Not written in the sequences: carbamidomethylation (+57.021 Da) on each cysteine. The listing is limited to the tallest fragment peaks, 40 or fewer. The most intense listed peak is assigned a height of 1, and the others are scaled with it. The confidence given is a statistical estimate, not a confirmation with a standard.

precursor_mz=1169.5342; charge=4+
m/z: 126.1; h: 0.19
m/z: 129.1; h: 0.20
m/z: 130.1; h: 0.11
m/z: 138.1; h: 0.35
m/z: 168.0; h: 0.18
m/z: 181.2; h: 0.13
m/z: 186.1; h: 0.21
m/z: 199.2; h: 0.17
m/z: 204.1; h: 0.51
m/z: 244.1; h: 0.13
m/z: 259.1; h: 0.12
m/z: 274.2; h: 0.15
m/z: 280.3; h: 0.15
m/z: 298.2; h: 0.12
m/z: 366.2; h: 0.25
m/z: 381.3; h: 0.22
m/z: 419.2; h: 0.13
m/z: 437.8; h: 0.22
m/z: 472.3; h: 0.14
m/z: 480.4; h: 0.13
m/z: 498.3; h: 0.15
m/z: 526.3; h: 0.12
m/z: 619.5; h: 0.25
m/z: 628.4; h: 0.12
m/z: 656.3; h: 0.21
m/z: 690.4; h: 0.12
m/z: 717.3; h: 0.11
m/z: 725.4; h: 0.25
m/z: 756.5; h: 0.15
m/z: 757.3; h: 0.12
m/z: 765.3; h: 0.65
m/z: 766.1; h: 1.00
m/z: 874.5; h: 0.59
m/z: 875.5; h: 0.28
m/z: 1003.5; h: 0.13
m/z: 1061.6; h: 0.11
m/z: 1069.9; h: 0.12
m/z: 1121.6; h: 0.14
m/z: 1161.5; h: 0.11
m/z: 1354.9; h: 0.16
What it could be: unidentified
Measured neutral mass: 4674.108 Da

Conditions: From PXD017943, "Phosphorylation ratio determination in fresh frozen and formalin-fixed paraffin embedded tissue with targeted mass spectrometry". Sample source (organism): Homo sapiens. Sample details: material: fresh frozen brain tissue; clinical group: normal brain. Which instrument? Orbitrap Fusion Lumos. Low-resolution MS/MS; allow 0.5 m/z on fragment masses.